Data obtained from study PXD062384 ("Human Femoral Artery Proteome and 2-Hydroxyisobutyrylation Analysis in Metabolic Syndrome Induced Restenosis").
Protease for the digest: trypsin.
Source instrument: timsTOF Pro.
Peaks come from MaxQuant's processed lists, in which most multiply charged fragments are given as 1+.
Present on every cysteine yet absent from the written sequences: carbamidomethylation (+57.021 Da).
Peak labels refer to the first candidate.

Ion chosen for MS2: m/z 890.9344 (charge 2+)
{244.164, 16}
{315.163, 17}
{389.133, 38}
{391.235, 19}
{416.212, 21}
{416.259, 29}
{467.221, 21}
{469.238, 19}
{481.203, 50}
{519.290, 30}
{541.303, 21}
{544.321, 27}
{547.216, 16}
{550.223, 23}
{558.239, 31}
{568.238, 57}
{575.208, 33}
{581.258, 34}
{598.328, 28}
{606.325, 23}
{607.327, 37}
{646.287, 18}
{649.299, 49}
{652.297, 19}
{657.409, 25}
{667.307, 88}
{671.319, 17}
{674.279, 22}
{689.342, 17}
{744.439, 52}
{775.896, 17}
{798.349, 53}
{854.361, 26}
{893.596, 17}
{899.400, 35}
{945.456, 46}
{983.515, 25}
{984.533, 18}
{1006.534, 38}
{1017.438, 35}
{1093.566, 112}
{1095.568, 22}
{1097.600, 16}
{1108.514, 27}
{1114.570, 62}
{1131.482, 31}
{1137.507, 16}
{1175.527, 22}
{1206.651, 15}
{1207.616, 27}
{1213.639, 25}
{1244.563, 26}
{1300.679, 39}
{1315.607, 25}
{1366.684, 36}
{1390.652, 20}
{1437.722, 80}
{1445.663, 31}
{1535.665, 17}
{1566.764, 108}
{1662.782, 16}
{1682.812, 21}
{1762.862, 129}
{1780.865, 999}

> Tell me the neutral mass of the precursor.
A neutral mass of 1779.854 Da follows from (m/z − 1.00728) × 2.

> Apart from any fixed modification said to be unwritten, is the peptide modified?
No reportable modification.

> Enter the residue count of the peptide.
A total of 15 residues.

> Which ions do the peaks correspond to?
244.164: y_2, 391.235: y_3, 519.290: y_4, 606.325: y_5, 983.515: y_8, 1114.570: y_9, 1213.639: y_10, 607.327: y_10++, 1300.679: y_11, 1437.722: y_12, 1566.764: y_13, 481.203: b_4, 568.238: b_5, 667.307: b_6, 798.349: b_7, 899.400: b_8, 1175.527: b_10, 1390.652: b_12, 550.223: b_5-H2O, 649.299: b_6-H2O, 1244.563: b_11-H2O, 1780.865: parent

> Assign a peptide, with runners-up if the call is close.
VDEHSVMTYLSQFPK
Estimated confidence: firm, 99%
Not ruled out: n/a

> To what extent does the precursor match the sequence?
theoretical_mz=890.9324; error=+2.3 ppm.

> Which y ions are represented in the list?
y2, y3, y4, y5, y8, y9, y10, y11, y12 and y13.

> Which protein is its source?
Filamin-A (FLNA, P21333), residues 252 to 266 (other genes whose proteins hold it: 2).